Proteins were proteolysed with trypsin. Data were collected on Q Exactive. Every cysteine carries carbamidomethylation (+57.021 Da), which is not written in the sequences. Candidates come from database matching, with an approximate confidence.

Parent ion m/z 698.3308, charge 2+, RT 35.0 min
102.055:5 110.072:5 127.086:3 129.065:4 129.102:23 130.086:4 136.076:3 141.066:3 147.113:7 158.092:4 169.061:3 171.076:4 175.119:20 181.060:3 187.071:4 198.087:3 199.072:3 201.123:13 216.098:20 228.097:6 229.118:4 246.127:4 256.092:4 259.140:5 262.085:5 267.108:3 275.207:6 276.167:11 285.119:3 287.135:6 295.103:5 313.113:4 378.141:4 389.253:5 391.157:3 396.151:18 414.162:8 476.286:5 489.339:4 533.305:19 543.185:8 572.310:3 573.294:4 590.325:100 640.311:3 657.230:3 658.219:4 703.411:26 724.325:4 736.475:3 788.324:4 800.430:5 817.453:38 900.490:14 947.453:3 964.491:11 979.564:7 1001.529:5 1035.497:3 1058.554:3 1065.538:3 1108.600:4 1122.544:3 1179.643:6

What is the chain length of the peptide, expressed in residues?
Residue count: 14.

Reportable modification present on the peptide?
Yes, this peptide carries oxidation on M6.

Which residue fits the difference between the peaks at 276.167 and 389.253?
A difference of 113.086 is observed; it matches leucine or isoleucine (L/I), residue mass 113.084.

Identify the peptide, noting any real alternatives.
  EGSGTM[Oxidation]NLGGSLTR | near certain

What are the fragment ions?
102.055 a1
158.092 y1-NH3
169.061 b2-H2O
175.119 y1
187.071 b2
201.123 internal SL
256.092 b3-H2O
259.140 y2-NH3
262.085 internal M[Oxidation]N
276.167 y2
313.113 b4-H2O
389.253 y3
414.162 b5-H2O
476.286 y4
533.305 y5
572.310 y6-H2O
573.294 y6-NH3
590.325 y6
703.411 y7
788.324 b8-H2O
800.430 y8-NH3
817.453 y8
900.490 y9-CH4SO
947.453 y9-NH3
964.491 y9
1058.554 y11-CH4SO
1065.538 y10

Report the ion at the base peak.
The m/z 590.325 peak is y6, meaning the last 6 residues (GGSLTR), charge 1+.

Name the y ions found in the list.
y1, y2, y3, y4, y5, y6, y7, y8, y9 and y10.

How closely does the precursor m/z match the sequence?
Error +0.8 ppm vs. calculated m/z 698.3303.

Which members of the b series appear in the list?
b2.